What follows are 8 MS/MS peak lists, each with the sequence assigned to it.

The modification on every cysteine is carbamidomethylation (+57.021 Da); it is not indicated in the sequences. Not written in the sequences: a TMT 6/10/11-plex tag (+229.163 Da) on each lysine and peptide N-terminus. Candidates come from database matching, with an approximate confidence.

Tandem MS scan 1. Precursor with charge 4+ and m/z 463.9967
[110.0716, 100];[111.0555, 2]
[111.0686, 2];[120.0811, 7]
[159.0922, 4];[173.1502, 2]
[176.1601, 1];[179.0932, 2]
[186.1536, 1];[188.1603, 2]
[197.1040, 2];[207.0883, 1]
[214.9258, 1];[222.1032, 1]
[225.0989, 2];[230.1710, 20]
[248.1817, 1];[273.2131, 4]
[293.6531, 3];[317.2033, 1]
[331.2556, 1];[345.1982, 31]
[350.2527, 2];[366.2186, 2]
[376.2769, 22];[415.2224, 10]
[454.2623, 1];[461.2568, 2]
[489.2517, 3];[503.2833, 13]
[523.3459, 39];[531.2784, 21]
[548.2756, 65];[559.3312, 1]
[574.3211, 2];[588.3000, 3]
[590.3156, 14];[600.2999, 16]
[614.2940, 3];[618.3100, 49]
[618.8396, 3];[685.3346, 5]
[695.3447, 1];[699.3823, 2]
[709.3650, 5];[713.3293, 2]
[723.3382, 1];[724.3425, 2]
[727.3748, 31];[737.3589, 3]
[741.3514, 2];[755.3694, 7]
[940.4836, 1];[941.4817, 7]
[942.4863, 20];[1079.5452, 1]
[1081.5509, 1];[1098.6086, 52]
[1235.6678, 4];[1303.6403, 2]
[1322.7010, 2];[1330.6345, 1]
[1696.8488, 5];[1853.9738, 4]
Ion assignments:
m/z 618.3100: b3
m/z 376.2769: y1
m/z 531.2784: y7-H2O++
m/z 230.1710: whole tag
m/z 600.2999: b3-H2O
m/z 590.3156: a3
m/z 1235.6678: y8
m/z 1330.6345: b9-H2O
m/z 1079.5452: y7
Peptide candidates:
* QMERAM[+15.9949]LENEK 85%
Molecular formula: C71[13C]8H135N19[15N]2O25S2
Theoretical neutral mass: 1851.9588 Da
Backbone bonds with an ion: 3 of 10
Observed mass: 1851.958 Da

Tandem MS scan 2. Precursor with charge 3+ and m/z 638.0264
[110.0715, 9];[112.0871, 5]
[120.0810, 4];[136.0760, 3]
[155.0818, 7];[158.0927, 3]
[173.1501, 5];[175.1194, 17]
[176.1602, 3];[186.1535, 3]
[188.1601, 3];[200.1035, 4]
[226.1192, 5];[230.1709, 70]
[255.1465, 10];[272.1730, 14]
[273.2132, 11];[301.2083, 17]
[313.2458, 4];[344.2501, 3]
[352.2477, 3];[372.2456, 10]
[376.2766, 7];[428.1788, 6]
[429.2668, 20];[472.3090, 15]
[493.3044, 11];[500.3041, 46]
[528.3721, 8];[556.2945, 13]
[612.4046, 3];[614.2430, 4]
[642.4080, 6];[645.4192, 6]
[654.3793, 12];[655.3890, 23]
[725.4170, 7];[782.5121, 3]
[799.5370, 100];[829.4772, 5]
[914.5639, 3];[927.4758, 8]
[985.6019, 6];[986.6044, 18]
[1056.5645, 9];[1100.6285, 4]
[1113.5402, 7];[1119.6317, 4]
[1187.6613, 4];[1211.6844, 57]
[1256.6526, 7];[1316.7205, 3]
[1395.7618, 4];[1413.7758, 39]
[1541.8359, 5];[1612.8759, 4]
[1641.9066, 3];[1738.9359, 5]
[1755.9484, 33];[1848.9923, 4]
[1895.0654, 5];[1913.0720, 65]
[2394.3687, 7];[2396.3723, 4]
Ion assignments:
m/z 799.5370: y5
m/z 230.1709: whole tag
m/z 500.3041: b4
m/z 429.2668: b3
m/z 301.2083: b1
m/z 175.1194: y1
m/z 472.3090: a4
m/z 272.1730: y2
m/z 654.3793: b6
m/z 493.3044: y7++
m/z 273.2132: a1
m/z 255.1465: y2-NH3
m/z 372.2456: b2
m/z 927.4758: b9
m/z 528.3721: internal-GLK
m/z 725.4170: b7
m/z 1113.5402: b11
m/z 428.1788: internal-PGASD
m/z 985.6019: y7
m/z 226.1192: internal-GAP
m/z 112.0871: imm. R-NH3
m/z 1187.6613: y9
m/z 200.1035: internal-AGA
m/z 1100.6285: y8
m/z 344.2501: a2
m/z 914.5639: y6
m/z 158.0927: y1-NH3
m/z 782.5121: y5-NH3
m/z 612.4046: y3-NH3
Peptide candidates:
* AAGAPGASDADGLKPR 99%
Molecular formula: C76[13C]8H140N22[15N]2O26
Theoretical neutral mass: 1911.0580 Da
Backbone bonds with an ion: 12 of 15
Observed mass: 1911.057 Da

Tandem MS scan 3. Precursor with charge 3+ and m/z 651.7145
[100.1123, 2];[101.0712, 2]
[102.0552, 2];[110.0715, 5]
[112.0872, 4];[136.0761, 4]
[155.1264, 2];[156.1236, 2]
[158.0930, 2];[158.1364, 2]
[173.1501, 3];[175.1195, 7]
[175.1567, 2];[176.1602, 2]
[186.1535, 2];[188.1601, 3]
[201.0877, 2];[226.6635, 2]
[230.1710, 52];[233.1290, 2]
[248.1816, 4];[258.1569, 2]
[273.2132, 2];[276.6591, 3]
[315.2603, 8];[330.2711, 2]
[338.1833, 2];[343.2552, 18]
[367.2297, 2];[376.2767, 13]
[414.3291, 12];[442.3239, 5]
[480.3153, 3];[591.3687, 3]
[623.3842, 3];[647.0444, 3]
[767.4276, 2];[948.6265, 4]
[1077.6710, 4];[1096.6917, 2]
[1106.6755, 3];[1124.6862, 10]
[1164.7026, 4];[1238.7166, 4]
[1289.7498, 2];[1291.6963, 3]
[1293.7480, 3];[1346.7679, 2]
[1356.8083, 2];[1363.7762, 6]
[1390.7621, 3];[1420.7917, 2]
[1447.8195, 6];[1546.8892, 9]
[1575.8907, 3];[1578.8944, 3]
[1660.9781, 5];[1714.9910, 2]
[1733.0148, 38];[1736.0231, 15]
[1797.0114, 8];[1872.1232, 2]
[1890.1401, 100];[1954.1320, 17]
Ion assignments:
m/z 230.1710: whole tag
m/z 343.2552: b1
m/z 376.2767: y1
m/z 414.3291: a2
m/z 1546.8892: y10-CH4SO
m/z 315.2603: a1
m/z 1447.8195: y9-CH4SO
m/z 442.3239: b2
m/z 948.6265: y4
m/z 1077.6710: y5
m/z 1164.7026: y6
m/z 591.3687: y3
m/z 1293.7480: y7
m/z 1346.7679: y8-H2O
m/z 101.0712: imm. Q
m/z 102.0552: imm. E
Peptide candidates:
* LVM[+15.9949]AESEKSQK 99%
Molecular formula: C76[13C]12H152N17[15N]3O26S
Theoretical neutral mass: 1952.1221 Da
Backbone bonds with an ion: 8 of 10
Observed mass: 1952.122 Da

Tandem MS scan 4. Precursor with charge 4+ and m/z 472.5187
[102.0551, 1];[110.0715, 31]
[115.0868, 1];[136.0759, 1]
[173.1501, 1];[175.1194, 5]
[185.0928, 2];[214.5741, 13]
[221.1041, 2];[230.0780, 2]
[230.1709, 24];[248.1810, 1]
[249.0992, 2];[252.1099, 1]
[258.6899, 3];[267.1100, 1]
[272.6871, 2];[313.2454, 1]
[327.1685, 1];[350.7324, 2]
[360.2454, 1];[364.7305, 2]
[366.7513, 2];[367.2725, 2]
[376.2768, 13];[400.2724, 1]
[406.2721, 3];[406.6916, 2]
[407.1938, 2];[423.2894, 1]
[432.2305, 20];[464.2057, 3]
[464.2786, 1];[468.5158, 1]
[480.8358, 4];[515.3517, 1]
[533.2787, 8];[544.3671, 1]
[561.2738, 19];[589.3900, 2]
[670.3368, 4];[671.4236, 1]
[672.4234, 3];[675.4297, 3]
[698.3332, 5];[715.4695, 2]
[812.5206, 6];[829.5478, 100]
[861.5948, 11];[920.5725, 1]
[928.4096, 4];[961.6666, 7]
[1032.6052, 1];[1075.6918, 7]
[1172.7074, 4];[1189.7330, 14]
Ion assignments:
m/z 110.0715: imm. H
m/z 230.1709: whole tag
m/z 432.2305: b2
m/z 561.2738: b3
m/z 1189.7330: y6
m/z 376.2768: y1
m/z 861.5948: y3
m/z 533.2787: a3
m/z 1075.6918: y5
m/z 698.3332: b4
m/z 1172.7074: y6-NH3
m/z 480.8358: y4++
m/z 670.3368: a4
m/z 464.2057: b6++
m/z 367.2725: y2++
m/z 406.6916: b5++
m/z 102.0551: imm. E
Peptide candidates:
* SDEHNDVQKK 99%
Molecular formula: C72[13C]12H138N19[15N]3O26
Theoretical neutral mass: 1886.0466 Da
Backbone bonds with an ion: 8 of 9
Observed mass: 1886.046 Da

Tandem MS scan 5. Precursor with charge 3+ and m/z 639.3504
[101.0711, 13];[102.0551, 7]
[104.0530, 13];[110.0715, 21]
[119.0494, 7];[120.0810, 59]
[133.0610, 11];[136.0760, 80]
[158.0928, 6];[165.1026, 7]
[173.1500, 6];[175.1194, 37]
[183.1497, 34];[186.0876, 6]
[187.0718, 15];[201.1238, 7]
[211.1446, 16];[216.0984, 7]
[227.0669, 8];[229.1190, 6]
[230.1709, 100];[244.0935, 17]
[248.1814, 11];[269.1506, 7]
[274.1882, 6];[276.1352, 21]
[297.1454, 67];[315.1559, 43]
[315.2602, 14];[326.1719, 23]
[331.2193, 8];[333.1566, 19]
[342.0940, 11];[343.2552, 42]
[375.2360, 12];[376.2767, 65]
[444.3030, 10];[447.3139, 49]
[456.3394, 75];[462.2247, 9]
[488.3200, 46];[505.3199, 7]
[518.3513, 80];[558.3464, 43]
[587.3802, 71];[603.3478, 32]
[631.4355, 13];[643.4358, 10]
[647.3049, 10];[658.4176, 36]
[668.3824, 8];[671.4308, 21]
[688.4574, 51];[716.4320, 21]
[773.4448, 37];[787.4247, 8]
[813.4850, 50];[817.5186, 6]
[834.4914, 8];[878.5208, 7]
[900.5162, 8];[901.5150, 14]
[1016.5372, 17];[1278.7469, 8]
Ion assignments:
m/z 230.1709: whole tag
m/z 456.3394: b2
m/z 587.3802: b3
m/z 813.4850: y7
m/z 488.3200: y4
m/z 343.2552: b1
m/z 175.1194: y1
m/z 773.4448: b5
m/z 658.4176: b4
m/z 603.3478: y5
m/z 326.1719: internal-PLD
m/z 716.4320: y6
m/z 1016.5372: b7
m/z 315.2602: a1
m/z 104.0530: imm. M
m/z 101.0711: imm. Q
m/z 375.2360: y3
m/z 900.5162: y8
m/z 274.1882: y2
m/z 158.0928: y1-NH3
Peptide candidates:
* LLMADQDSPLDLTVR 99%
Molecular formula: C80[13C]4H143N20[15N]O27S
Theoretical neutral mass: 1915.0288 Da
Backbone bonds with an ion: 13 of 14
Observed mass: 1915.029 Da

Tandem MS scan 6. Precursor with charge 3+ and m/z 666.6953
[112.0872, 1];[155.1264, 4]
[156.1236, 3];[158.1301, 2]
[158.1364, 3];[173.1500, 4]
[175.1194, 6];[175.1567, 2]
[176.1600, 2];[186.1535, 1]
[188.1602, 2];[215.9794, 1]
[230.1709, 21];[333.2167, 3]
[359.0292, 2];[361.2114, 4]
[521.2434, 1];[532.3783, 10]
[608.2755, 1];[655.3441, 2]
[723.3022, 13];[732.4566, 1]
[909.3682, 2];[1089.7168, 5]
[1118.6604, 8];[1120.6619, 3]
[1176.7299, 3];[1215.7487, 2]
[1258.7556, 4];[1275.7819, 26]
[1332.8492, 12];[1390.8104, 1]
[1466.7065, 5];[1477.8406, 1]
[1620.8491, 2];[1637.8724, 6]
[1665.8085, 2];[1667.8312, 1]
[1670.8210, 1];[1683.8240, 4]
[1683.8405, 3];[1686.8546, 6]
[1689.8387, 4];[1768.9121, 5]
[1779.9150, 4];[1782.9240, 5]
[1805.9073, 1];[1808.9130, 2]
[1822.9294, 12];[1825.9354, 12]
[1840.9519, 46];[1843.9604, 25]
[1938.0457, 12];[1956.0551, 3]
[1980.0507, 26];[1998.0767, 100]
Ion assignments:
m/z 1998.0767: p
m/z 1275.7819: y7
m/z 230.1709: whole tag
m/z 723.3022: b4
m/z 532.3783: y2
m/z 175.1194: y1
m/z 1637.8724: y10
m/z 1466.7065: b9
m/z 1089.7168: y5
m/z 1258.7556: y7-NH3
m/z 361.2114: b1
m/z 333.2167: a1
m/z 909.3682: b6
m/z 1620.8491: y10-NH3
m/z 112.0872: imm. R-NH3
m/z 1390.8104: y8
m/z 1477.8406: y9
m/z 521.2434: b2
m/z 732.4566: y4
m/z 608.2755: b3
Peptide candidates:
* MCSDGEKAEKR 99%
Molecular formula: C74[13C]12H147N20[15N]3O26S2
Theoretical neutral mass: 1997.0643 Da
Backbone bonds with an ion: 8 of 10
Observed mass: 1997.064 Da

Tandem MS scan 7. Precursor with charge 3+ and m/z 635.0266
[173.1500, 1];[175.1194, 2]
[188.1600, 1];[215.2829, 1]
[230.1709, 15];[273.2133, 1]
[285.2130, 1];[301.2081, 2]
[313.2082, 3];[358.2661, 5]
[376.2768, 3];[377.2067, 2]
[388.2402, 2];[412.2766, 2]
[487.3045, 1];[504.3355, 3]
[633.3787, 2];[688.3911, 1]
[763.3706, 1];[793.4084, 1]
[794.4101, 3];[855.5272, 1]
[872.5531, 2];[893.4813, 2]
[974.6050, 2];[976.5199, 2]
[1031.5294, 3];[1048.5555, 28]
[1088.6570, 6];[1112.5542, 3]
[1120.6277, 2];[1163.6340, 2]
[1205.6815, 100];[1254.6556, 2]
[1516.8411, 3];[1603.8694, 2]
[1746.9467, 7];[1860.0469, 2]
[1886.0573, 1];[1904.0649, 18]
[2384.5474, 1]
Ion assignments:
m/z 230.1709: whole tag
m/z 1031.5294: b9
m/z 872.5531: y6
m/z 301.2081: b1
m/z 175.1194: y1
m/z 388.2402: b2
m/z 273.2133: a1
m/z 855.5272: y6-NH3
m/z 487.3045: y7++
Peptide candidates:
* ASPSTAGETPSGVKR 90%
Molecular formula: C75[13C]8H141N21[15N]2O27
Theoretical neutral mass: 1902.0576 Da
Backbone bonds with an ion: 5 of 14
Observed mass: 1902.058 Da

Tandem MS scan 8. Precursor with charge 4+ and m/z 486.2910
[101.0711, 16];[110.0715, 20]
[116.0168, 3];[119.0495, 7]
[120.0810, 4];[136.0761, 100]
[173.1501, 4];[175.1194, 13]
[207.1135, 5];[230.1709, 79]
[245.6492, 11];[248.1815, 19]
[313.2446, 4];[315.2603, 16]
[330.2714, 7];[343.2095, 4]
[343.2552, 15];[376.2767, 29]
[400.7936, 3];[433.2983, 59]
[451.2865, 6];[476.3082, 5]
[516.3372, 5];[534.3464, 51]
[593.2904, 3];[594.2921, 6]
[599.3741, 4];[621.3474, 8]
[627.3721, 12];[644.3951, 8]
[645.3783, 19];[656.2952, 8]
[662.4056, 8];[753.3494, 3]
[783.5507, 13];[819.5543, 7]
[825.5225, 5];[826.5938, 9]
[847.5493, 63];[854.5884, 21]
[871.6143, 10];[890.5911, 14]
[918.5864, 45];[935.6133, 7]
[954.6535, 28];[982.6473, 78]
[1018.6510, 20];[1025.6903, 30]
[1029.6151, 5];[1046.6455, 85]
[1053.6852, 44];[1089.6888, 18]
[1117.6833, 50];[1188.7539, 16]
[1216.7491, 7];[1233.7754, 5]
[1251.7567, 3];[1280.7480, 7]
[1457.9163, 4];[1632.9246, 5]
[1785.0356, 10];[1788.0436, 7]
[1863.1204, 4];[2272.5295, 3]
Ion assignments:
m/z 136.0761: imm. Y
m/z 1046.6455: b5
m/z 230.1709: whole tag
m/z 982.6473: b5-CH4SO
m/z 847.5493: b3
m/z 433.2983: y2
m/z 534.3464: y3
m/z 1117.6833: b6
m/z 918.5864: b4
m/z 1053.6852: b6-CH4SO
m/z 376.2767: y1
m/z 854.5884: b4-CH4SO
m/z 1018.6510: a5
m/z 645.3783: y4-NH3
m/z 1089.6888: a6
m/z 101.0711: imm. Q
m/z 315.2603: a1
m/z 343.2552: b1
m/z 890.5911: a4
m/z 783.5507: b3-CH4SO
m/z 644.3951: y4-H2O
m/z 662.4056: y4
m/z 819.5543: a3
m/z 1280.7480: b7
m/z 1216.7491: b7-CH4SO
m/z 451.2865: b4-NH3++
m/z 1029.6151: b5-NH3
m/z 516.3372: y3-H2O
Peptide candidates:
* IM[+15.9949]KAQAYQTGK 99%
Molecular formula: C78[13C]12H151N18[15N]3O23S
Theoretical neutral mass: 1941.1326 Da
Backbone bonds with an ion: 9 of 10
Observed mass: 1941.135 Da

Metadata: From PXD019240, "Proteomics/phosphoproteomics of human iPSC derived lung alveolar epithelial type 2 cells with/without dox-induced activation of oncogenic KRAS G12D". Material from Homo sapiens was analysed. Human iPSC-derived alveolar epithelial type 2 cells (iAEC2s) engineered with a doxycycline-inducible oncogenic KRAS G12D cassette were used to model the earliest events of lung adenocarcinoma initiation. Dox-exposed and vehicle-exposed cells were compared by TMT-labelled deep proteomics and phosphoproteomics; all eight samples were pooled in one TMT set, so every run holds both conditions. Cleaved with trypsin. The spectra were recorded on Q Exactive HF-X. Note that fragments of known charge are reported as if singly charged.